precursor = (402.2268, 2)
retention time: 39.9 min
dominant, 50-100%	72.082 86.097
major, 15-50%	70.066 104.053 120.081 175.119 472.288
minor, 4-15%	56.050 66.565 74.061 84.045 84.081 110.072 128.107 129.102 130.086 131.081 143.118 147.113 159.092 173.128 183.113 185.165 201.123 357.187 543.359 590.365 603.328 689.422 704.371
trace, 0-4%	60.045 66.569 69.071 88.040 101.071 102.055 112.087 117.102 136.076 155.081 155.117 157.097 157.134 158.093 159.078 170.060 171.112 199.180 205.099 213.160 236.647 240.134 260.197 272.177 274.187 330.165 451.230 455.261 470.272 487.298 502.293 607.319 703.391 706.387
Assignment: VTMPSLR
Certainty: 95%
Modifications: none
Molecular formula: C34H62N10O10S
Monoisotopic mass: 802.4371 Da
Mass error: +2.4 ppm
Explained intensity: 61%
Bond coverage: 4 of 6
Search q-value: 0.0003
From protein: Sigma-54 dependent transcriptional regulator, Fis family (MXAN_0116, Q1DG24)
Precursor neutral mass: 802.439 Da
Residues whose order the peaks leave open: P4-L6
Annotated peaks:
175.119	y1
472.288	y4
236.647	y4(2+)
603.328	y5
704.371	y6
201.123	b2
158.093	y1-NH3
455.261	y4-NH3
183.113	b2-H2O
173.128	a2
60.045	Imm-S
70.066	Imm-P
72.082	Imm-V
74.061	Imm-T
86.097	Imm-L/I
104.053	Imm-M
112.087	Imm-R-NH3

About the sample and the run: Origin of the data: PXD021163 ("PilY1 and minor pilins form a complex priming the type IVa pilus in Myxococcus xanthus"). The analysed material came from Myxococcus xanthus DK 1622. Experimental condition: strain: DK1622 derivative. The digest was prepared with trypsin. MS used: Q Exactive.